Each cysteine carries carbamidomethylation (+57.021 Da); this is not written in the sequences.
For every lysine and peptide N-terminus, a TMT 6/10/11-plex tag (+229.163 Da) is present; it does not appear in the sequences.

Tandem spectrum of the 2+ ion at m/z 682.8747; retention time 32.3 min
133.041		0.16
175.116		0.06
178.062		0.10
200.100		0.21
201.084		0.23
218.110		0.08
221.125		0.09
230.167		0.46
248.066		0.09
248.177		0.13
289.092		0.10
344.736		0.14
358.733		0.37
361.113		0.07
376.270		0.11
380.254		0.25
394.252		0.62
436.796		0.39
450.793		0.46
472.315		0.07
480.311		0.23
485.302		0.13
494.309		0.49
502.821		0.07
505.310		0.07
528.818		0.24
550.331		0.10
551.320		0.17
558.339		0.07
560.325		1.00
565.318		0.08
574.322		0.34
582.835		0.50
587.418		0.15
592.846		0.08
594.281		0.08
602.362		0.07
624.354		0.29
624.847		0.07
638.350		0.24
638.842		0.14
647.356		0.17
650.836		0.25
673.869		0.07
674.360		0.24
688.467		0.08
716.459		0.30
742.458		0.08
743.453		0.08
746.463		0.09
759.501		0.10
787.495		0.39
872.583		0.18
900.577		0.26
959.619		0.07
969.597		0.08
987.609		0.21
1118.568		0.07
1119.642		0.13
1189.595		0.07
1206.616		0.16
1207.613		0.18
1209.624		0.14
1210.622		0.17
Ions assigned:
218.110	y2+
587.418	b1+
716.459	b2+
787.495	b3+
900.577	b4+
450.793	b4++
987.609	b5+
494.309	b5++
574.322	b6++
638.350	b7++
200.100	y2-H2O+
201.084	y2-NH3+
361.113	y3-NH3+
969.597	b5-H2O+
485.302	b5-H2O++
565.318	b6-H2O++
688.467	a2+
759.501	a3+
872.583	a4+
959.619	a5+
673.869	precursor-H2O++
674.360	precursor-NH3++
133.041	imm(C(cam))
230.167	tag ion
Ranked matches: {"KEALSCQA": "near certain, 99%"}
Chemical formula: C52[13C]8H103N13[15N]2O18S
Monoisotopic mass: 1363.7535 Da
Error: -13.7 ppm
Share of listed intensity explained: 41%
Cleavages seen: 7 of 7
From protein: Inactive hydroxysteroid dehydrogenase-like protein 1 (Hsdl1, Q8BTX9)
Protein positions: 323-330
Neutral mass: 1363.735 Da
Order not shown by the fragments: none

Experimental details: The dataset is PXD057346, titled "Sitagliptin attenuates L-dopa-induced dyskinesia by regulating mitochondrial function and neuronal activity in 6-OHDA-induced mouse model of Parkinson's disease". The biological source of the sample is Mus musculus. Sample conditions: run type: fraction series; material: striatum; mixed conditions: vehicle + L-dopa and sitagliptin + L-dopa; fraction: fraction 01. The proteins had been digested by trypsin. Which instrument and fragmentation? Orbitrap Exploris 240 and HCD.